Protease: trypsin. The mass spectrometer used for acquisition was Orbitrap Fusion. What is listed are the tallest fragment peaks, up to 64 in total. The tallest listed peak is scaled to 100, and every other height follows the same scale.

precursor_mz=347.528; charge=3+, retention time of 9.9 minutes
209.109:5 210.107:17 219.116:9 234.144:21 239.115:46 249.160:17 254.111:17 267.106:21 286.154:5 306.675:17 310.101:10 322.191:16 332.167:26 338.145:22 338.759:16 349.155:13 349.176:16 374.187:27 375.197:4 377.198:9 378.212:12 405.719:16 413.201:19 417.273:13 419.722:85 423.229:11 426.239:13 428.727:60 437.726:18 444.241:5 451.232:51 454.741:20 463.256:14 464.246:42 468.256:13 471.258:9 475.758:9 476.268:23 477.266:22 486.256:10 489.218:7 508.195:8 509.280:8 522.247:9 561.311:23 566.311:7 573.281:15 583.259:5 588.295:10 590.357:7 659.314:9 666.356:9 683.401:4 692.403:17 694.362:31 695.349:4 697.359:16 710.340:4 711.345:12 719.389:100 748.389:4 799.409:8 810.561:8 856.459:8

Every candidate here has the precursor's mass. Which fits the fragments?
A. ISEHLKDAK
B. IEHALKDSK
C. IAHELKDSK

Candidate C: IAHELKDSK.

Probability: 0.99
Assignments: y2 (234.14); y7+++ (286.15); b3 (322.19); internal AHE (338.15); y3 (349.18); y7-H2O++ (419.72); y7++ (428.73); b4 (451.23); y8++ (464.25); y4 (477.27); internal ELKD (486.26); y5 (590.36); b6 (692.40); y6 (719.39); y7 (856.46)